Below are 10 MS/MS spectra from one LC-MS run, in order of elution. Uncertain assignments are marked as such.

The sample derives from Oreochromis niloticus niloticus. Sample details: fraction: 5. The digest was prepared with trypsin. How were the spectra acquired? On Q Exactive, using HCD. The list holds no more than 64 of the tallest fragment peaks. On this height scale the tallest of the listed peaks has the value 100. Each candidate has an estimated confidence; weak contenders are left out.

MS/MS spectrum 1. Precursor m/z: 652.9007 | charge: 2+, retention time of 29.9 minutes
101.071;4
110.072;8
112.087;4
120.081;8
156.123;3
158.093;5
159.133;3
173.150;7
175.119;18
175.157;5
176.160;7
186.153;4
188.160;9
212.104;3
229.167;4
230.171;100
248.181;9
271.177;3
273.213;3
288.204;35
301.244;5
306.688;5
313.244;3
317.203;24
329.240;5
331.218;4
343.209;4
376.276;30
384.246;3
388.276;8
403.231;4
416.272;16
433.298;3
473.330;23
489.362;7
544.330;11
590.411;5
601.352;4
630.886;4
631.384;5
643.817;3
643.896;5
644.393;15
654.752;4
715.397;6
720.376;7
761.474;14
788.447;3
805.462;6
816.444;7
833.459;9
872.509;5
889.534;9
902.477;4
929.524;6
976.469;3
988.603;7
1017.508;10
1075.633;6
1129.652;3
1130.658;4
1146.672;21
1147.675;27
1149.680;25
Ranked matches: {"(+229.16)-SVQGNTLK(+229.16)": "almost certain"}
Elemental formula: C51[13C]8H103N13[15N]2O17; Calculated monoisotopic mass: 1303.7865 Da; Protein's organism: Oreochromis niloticus; Peptide ends: one end was not made by the enzyme
Fragment annotation: {"376.276": "y1", "489.362": "y2", "590.411": "y3", "761.474": "y5", "889.534": "y6", "988.603": "y7", "317.203": "b1", "416.272": "b2", "544.330": "b3", "601.352": "b4", "715.397": "b5", "816.444": "b6", "929.524": "b7", "872.509": "y6-NH3", "388.276": "a2", "788.447": "a6", "643.896": "parent-H2O²⁺", "644.393": "parent-NH3²⁺", "101.071": "imm. Q", "230.171": "tag ion"}

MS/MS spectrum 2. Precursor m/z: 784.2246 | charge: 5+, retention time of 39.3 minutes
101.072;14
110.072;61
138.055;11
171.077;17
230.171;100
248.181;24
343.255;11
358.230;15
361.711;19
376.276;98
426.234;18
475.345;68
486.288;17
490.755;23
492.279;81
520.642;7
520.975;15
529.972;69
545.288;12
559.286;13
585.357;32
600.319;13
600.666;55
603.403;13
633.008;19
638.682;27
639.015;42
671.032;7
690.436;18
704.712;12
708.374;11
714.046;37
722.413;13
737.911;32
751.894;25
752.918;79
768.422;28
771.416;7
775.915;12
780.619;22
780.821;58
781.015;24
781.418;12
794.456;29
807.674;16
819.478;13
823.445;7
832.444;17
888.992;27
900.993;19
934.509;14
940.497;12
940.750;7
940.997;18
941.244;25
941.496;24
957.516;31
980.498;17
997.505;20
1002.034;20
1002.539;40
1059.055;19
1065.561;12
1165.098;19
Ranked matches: {"(+229.16)-QQVHEEHK(+229.16)IPDNPELQK(+229.16)EDDESQVK(+229.16) isolated at M+1": "almost certain"}
Elemental formula: C158[13C]16H279N41[15N]4O56; Calculated monoisotopic mass: 3915.0785 Da; Protein's organism: Oreochromis niloticus
Fragment annotation: {"376.276": "y1", "475.345": "y2", "603.403": "y3", "690.436": "y4", "819.478": "y5", "934.509": "y6", "768.422": "y9²⁺", "832.444": "y10²⁺", "888.992": "y11²⁺", "1002.034": "y13²⁺", "1059.055": "y14²⁺", "1165.098": "y16²⁺", "1065.561": "y21³⁺", "358.230": "b1", "486.288": "b2", "585.357": "b3", "722.413": "b4", "361.711": "b4²⁺", "426.234": "b5²⁺", "980.498": "b6", "490.755": "b6²⁺", "559.286": "b7²⁺", "737.911": "b8²⁺", "492.279": "b8³⁺", "794.456": "b9²⁺", "529.972": "b9³⁺", "600.666": "b11³⁺", "957.516": "b12²⁺", "638.682": "b12³⁺", "671.032": "b13³⁺", "714.046": "b14³⁺", "823.445": "y10-H2O²⁺", "780.619": "parent-NH3⁵⁺", "101.072": "imm. Q", "110.072": "imm. H", "230.171": "tag ion", "639.015": "b12³⁺ M+1", "780.821": "parent-NH3⁵⁺ M+1", "781.015": "parent-NH3⁵⁺ M+2", "1002.539": "y13²⁺ M+1"}

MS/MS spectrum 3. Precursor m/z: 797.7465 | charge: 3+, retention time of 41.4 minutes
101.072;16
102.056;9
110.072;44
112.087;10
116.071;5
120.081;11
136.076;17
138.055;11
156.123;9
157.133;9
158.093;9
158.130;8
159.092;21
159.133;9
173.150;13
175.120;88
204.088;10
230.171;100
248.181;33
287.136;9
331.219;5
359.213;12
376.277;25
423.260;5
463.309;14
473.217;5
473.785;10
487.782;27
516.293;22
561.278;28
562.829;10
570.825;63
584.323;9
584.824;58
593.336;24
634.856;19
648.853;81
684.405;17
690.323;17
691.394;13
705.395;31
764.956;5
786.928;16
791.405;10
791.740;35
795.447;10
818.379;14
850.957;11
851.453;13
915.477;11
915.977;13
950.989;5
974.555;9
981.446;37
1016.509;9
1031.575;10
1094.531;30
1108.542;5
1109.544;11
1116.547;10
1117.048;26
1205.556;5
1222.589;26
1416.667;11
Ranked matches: {"(+229.16)-EK(+229.16)EEGHQLYQEAWER isolated at M+1": "almost certain"}
Elemental formula: C100[13C]8H162N26[15N]2O33; Calculated monoisotopic mass: 2389.2068 Da; Protein's organism: Oreochromis niloticus
Fragment annotation: {"175.120": "y1", "561.278": "y4", "690.323": "y5", "818.379": "y6", "981.446": "y7", "1094.531": "y8", "1222.589": "y9", "1416.667": "y11", "1016.509": "y14²⁺", "359.213": "b1", "423.260": "b3²⁺", "974.555": "b4", "487.782": "b4²⁺", "1031.575": "b5", "516.293": "b5²⁺", "584.824": "b6²⁺", "648.853": "b7²⁺", "705.395": "b8²⁺", "786.928": "b9²⁺", "850.957": "b10²⁺", "915.477": "b11²⁺", "950.989": "b12²⁺", "158.093": "y1-NH3", "287.136": "y2-NH3", "473.217": "y3-NH3", "1205.556": "y9-NH3", "331.219": "a1", "791.405": "parent-H2O³⁺", "791.740": "parent-NH3³⁺", "101.072": "imm. Q", "102.056": "imm. E", "110.072": "imm. H", "112.087": "imm. R-NH3", "136.076": "imm. Y", "159.092": "imm. W", "230.171": "tag ion", "851.453": "b10²⁺ M+1", "915.977": "b11²⁺ M+1"}

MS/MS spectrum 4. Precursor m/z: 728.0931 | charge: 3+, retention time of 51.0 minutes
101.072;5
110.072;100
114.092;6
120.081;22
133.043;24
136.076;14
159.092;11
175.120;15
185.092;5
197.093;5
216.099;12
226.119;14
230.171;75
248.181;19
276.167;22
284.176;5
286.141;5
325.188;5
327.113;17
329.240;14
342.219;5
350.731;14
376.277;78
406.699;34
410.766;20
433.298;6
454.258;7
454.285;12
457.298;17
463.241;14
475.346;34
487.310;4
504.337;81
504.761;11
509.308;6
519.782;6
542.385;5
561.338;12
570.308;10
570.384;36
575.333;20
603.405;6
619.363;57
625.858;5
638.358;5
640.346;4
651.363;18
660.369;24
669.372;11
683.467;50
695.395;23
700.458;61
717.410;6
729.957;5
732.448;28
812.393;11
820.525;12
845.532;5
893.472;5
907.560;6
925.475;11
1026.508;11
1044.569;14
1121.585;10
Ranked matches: {"(+229.16)-VQLLHSQNTSLIN(+0.98)QK(+229.16)": "about even", "(+229.16)-VQLLHSQNTSLLN(+0.98)QK(+229.16)": "about even"}
The sequence fits with Ile and with Leu.
Fragment annotation for the leading candidate: {"376.277": "y1", "504.337": "y2", "619.363": "y3", "732.448": "y4", "845.532": "y5", "638.358": "y9²⁺", "329.240": "b1", "457.298": "b2", "570.384": "b3", "683.467": "b4", "820.525": "b5", "410.766": "b5²⁺", "907.560": "b6", "454.285": "b6²⁺", "575.333": "b8²⁺", "625.858": "b9²⁺", "669.372": "b10²⁺", "487.310": "y2-NH3", "509.308": "b7-H2O²⁺", "660.369": "b10-H2O²⁺", "717.410": "b11-NH3²⁺", "542.385": "a3", "216.099": "int(SQ)", "101.072": "imm. Q", "110.072": "imm. H", "230.171": "tag ion"}

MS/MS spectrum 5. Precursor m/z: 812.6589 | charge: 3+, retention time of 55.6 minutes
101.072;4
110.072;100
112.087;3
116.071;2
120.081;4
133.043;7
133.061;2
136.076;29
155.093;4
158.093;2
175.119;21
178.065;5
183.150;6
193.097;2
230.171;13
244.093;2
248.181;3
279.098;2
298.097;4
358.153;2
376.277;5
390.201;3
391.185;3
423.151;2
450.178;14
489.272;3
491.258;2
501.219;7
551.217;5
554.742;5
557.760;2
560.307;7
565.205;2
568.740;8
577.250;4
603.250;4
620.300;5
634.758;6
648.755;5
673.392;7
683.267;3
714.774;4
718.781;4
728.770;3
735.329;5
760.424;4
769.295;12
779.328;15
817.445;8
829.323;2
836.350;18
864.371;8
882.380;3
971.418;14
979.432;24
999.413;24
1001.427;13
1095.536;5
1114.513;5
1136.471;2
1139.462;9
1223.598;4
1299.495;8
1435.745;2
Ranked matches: {"(+229.16)-C(+57.02)C(+57.02)LDGYHC(+57.02)C(+57.02)PIGFDC(+57.02)DR isolated at M+2": "highly likely"}
Elemental formula: C96[13C]4H149N28[15N]O32S5; Calculated monoisotopic mass: 2432.9632 Da
Fragment annotation: {"175.119": "y1", "450.178": "y3", "565.205": "y4", "769.295": "y6", "882.380": "y7", "979.432": "y8", "1139.462": "y9", "1299.495": "y10", "718.781": "y11²⁺", "390.201": "b1", "158.093": "y1-NH3", "864.371": "y7-H2O", "298.097": "int(HC(+57.02))", "358.153": "int(GYH)", "110.072": "imm. H", "112.087": "imm. R-NH3", "120.081": "imm. F", "133.043": "imm. C(cam)", "136.076": "imm. Y", "230.171": "tag ion"}

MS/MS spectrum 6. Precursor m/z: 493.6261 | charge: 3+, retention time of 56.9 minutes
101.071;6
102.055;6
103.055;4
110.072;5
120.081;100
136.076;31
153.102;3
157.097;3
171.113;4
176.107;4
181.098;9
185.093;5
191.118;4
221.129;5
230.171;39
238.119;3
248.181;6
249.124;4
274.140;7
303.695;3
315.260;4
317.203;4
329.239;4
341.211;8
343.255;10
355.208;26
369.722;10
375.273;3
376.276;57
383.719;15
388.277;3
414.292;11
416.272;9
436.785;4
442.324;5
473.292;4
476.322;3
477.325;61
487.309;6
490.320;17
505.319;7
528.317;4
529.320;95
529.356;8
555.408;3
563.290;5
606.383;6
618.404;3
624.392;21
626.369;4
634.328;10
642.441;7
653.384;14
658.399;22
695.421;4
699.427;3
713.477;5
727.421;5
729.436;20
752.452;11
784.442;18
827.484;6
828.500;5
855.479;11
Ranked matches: {"(+229.16)-LADPTGAFTK(+229.16)": "almost certain"}
Elemental formula: C62[13C]8H113N13[15N]2O19; Calculated monoisotopic mass: 1477.8546 Da; Protein's organism: Oreochromis niloticus; Peptide ends: one end was not made by the enzyme
Fragment annotation: {"376.276": "y1", "477.325": "y2", "624.392": "y3", "752.452": "y5", "343.255": "b1", "414.292": "b2", "529.320": "b3", "626.369": "b4", "727.421": "b5", "784.442": "b6", "855.479": "b7", "606.383": "y3-H2O", "303.695": "y3-H2O²⁺", "315.260": "a1", "699.427": "a5", "827.484": "a7", "221.129": "int(FT-CO)", "249.124": "int(FT)", "120.081": "imm. F", "230.171": "tag ion"}

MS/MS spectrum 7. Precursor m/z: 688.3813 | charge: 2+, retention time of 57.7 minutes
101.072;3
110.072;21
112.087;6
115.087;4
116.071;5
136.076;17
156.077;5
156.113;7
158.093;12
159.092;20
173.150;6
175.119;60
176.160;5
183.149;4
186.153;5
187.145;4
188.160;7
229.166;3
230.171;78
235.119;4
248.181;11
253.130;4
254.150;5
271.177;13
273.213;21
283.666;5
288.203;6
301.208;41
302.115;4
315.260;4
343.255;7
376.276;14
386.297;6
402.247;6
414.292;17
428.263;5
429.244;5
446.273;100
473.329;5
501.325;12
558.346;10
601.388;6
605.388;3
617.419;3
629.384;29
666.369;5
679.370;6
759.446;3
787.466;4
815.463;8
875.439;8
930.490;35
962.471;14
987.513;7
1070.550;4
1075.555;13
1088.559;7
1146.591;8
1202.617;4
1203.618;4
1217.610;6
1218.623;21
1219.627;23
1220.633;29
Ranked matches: {"(+229.16)-ALSGAWDGTLR": "almost certain"}
Elemental formula: C58[13C]4H99N16[15N]O18; Calculated monoisotopic mass: 1374.7459 Da; Peptide ends: one end was not made by the enzyme
Fragment annotation: {"175.119": "y1", "288.203": "y2", "446.273": "y4", "875.439": "y8", "962.471": "y9", "1075.555": "y10", "301.208": "b1", "414.292": "b2", "501.325": "b3", "558.346": "b4", "629.384": "b5", "815.463": "b6", "930.490": "b7", "987.513": "b8", "1088.559": "b9", "158.093": "y1-NH3", "271.177": "y2-NH3", "428.263": "y4-H2O", "429.244": "y4-NH3", "1070.550": "b9-H2O", "273.213": "a1", "386.297": "a2", "473.329": "a3", "601.388": "a5", "787.466": "a6", "679.370": "parent-H2O²⁺", "302.115": "int(WD)", "112.087": "imm. R-NH3", "159.092": "imm. W", "230.171": "tag ion"}

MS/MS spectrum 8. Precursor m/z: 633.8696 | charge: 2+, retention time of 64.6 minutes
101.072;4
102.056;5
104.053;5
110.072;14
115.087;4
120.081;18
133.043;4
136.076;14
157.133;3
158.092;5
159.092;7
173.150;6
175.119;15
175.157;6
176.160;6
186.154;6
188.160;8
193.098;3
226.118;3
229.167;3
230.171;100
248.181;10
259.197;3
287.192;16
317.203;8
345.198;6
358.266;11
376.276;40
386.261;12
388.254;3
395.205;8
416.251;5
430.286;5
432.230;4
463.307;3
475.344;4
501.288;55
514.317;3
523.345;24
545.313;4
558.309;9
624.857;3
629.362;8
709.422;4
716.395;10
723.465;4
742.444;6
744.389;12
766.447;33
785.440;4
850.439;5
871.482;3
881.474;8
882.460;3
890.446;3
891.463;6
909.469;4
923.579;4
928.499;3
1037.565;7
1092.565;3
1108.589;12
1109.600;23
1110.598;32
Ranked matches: {"(+229.16)-GVDGWFK(+229.16)": "almost certain"}
Elemental formula: C55[13C]8H93N11[15N]2O14; Calculated monoisotopic mass: 1265.7174 Da; Protein's organism: Oreochromis niloticus; Peptide ends: one end was not made by the enzyme
Fragment annotation: {"376.276": "y1", "523.345": "y2", "709.422": "y3", "766.447": "y4", "881.474": "y5", "287.192": "b1", "386.261": "b2", "501.288": "b3", "558.309": "b4", "744.389": "b5", "891.463": "b6", "259.197": "a1", "358.266": "a2", "716.395": "a5", "624.857": "parent-H2O²⁺", "120.081": "imm. F", "159.092": "imm. W", "230.171": "tag ion"}

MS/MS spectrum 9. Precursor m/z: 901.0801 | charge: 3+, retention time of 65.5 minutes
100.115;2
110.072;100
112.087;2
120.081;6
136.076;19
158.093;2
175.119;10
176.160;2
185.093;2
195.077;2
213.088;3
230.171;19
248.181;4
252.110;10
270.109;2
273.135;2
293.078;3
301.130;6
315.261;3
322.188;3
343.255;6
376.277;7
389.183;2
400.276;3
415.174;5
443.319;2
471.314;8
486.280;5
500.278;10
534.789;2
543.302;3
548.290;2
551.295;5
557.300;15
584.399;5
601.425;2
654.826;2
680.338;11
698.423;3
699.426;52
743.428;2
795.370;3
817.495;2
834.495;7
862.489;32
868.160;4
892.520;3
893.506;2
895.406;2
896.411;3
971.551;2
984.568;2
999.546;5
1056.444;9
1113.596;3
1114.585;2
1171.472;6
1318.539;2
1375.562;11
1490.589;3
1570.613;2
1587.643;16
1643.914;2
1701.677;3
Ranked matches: {"(+229.16)-LGALDYHNPDGFDC(+57.02)TDETQFR isolated at M+1": "almost certain"}
Elemental formula: C114[13C]4H171N30[15N]O40S; Calculated monoisotopic mass: 2699.2125 Da; Protein's organism: Oreochromis niloticus
Fragment annotation: {"175.119": "y1", "322.188": "y2", "551.295": "y4", "680.338": "y5", "795.370": "y6", "896.411": "y7", "1056.444": "y8", "1171.472": "y9", "1318.539": "y10", "1375.562": "y11", "1490.589": "y12", "1587.643": "y13", "1701.677": "y14", "343.255": "b1", "400.276": "b2", "471.314": "b3", "584.399": "b4", "699.426": "b5", "862.489": "b6", "999.546": "b7", "500.278": "b7²⁺", "1113.596": "b8", "557.300": "b8²⁺", "158.093": "y1-NH3", "389.183": "y6-H2O²⁺", "1570.613": "y13-NH3", "548.290": "b8-H2O²⁺", "654.826": "b10-NH3²⁺", "315.261": "a1", "443.319": "a3", "834.495": "a6", "971.551": "a7", "185.093": "int(PD-CO)", "213.088": "int(PD)", "252.110": "int(HN)", "270.109": "int(PDG)", "273.135": "int(YH-CO)", "301.130": "int(YH)", "415.174": "int(YHN)", "110.072": "imm. H", "112.087": "imm. R-NH3", "120.081": "imm. F", "136.076": "imm. Y", "230.171": "tag ion"}

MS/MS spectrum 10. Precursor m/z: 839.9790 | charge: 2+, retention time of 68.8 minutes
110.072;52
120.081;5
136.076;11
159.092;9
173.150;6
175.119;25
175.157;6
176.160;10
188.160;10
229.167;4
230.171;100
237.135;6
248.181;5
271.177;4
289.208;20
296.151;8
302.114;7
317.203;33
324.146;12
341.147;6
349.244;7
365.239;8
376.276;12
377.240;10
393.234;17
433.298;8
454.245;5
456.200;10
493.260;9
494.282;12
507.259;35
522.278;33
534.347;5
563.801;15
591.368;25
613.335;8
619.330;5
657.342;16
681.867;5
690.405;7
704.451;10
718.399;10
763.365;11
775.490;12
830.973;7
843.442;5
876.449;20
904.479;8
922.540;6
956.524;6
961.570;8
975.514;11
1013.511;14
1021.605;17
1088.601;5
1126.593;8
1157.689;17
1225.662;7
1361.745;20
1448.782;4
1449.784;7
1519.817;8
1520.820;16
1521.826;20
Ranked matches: {"(+229.16)-SPQDVSLYGTLLR isolated at M+1": "almost certain"}
Elemental formula: C72[13C]4H125N18[15N]O23; Calculated monoisotopic mass: 1676.9300 Da; Protein's organism: Oreochromis niloticus
Fragment annotation: {"175.119": "y1", "922.540": "y8", "1021.605": "y9", "1361.745": "y12", "317.203": "b1", "657.342": "b4", "843.442": "b6", "956.524": "b7", "271.177": "y2-NH3", "289.208": "a1", "341.147": "int(PQD)", "136.076": "imm. Y", "230.171": "tag ion"}